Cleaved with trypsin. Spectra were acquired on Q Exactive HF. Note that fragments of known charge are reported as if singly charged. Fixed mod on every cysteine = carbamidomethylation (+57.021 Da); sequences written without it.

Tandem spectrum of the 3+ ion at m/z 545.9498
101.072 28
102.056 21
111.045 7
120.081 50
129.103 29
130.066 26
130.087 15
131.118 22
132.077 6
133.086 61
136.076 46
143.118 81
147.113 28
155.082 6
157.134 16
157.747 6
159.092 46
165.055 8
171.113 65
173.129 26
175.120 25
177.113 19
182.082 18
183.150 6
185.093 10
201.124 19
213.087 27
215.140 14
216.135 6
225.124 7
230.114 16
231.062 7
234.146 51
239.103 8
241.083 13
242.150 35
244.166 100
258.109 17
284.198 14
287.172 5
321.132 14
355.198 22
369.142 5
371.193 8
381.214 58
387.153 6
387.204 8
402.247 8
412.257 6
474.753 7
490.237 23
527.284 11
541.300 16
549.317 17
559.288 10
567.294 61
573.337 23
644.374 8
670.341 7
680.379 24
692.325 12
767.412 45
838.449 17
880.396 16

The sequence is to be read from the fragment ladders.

The precursor at m/z 545.9498 with charge 3+ has a neutral mass of 1634.828 Da.

y series, C-terminal end first, starting from the mass of water plus a proton (19.018):
y1 147.113: +128.095 = K
y2 234.146: +87.033 = S
y3 381.214: +147.068 = F
y4 567.294: +186.080 = W
y5 680.379: +113.085 = L/I
y6 767.412: +87.033 = S
y7 838.449: +71.037 = A
MH+ exceeds the last y ion by 797.39, corresponding to a gap, not read here

Take a proton (1.007) as the start and read the b series from the N-terminus:
b2 171.113: +170.106 = tentatively A + V, or G + L/I, order unknown
b3 284.198: +113.085 = L/I
b4 412.257: +128.059 = Q
b5 541.300: +129.043 = E
b6 670.341: +129.041 = E

Across the two ladders, b 670.341 to the complement of y 838.449: 128.05 = Q

That gives [gap 170.106]LQEEQASLWFSK; these steps do not settle the rest. I and L are not distinguished.

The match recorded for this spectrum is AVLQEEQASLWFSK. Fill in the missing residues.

AV weighs 170.106, for the gap of 170.106.
Total: 1634.830 Da calculated, 1634.828 Da from the precursor.

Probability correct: 99%
Peak identities: {"a_2": 143.12, "b_2": 171.11, "y_4": 567.29, "y_3": 381.21, "y_2": 234.15, "imm. F": 120.08, "imm. W": 159.09, "y_6": 767.41, "internal LQ": 242.15, "y_1-18": 129.10, "y_1": 147.11, "imm. Q": 101.07, "internal SL-28": 173.13, "y_5": 680.38, "imm. E": 102.06, "internal SL": 201.12, "internal QE": 258.11, "y_7": 838.45, "b_5": 541.30, "internal QE-28": 230.11, "y_1-17": 130.09, "b_3": 284.20, "internal SLW": 387.20, "internal LQE": 371.19, "b_6": 670.34, "y_8-18^2+": 474.75, "internal QEE": 387.15, "b_4": 412.26, "y_2-18": 216.14, "internal QEE-18": 369.14}